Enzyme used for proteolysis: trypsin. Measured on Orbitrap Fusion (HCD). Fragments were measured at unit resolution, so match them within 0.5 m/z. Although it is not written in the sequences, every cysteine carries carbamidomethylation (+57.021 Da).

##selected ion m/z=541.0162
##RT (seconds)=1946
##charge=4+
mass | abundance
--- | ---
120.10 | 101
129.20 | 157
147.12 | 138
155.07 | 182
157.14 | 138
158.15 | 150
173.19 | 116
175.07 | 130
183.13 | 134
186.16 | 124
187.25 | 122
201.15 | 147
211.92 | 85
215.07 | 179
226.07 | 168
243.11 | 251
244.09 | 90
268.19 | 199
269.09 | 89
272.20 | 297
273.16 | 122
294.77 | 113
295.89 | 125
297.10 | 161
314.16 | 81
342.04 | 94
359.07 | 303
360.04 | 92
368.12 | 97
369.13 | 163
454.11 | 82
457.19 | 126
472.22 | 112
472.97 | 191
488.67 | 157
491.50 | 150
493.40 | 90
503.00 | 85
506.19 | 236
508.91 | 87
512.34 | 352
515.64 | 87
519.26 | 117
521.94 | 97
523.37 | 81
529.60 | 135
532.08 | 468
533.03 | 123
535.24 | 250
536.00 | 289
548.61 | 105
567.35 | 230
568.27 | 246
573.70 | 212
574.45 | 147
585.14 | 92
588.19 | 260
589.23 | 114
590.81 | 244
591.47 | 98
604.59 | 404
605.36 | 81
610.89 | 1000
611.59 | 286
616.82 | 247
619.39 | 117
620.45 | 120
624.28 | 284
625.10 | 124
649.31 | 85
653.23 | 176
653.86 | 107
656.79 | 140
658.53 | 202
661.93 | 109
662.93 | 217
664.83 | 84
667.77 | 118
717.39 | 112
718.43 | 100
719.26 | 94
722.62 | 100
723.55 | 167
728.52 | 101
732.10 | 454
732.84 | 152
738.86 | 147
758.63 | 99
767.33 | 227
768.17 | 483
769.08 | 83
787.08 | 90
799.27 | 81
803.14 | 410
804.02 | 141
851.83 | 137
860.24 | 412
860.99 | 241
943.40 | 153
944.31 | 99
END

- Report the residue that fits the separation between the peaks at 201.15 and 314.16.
  gap=113.01; residue=leucine or isoleucine (L/I); residue mass=113.08

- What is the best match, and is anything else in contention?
    EAIENAAFRESPEETKPDK (confidence 99%)

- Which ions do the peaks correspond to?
  * 147.12 = y1
* 359.07 = y3
* 588.19 = y5
* 717.39 = y6
* 943.40 = y8
* 732.10 = y12 2+
* 512.34 = y13 3+
* 803.14 = y14 2+
* 860.24 = y15 2+
* 201.15 = b2
* 314.16 = b3
* 658.53 = y11 2+ or b12 2+
* 120.10 = Imm-F
* 360.04 = y3 iso1
* 589.23 = y5 iso1
* 944.31 = y8 iso1

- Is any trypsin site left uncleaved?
  After R9; 1 in total.

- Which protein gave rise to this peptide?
  Putative L,D-transpeptidase catalytic domain (YkuD) (TK0001_6043, A0A2N9AZ53), residues 33 to 51.

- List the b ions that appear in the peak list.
  b2 and b3.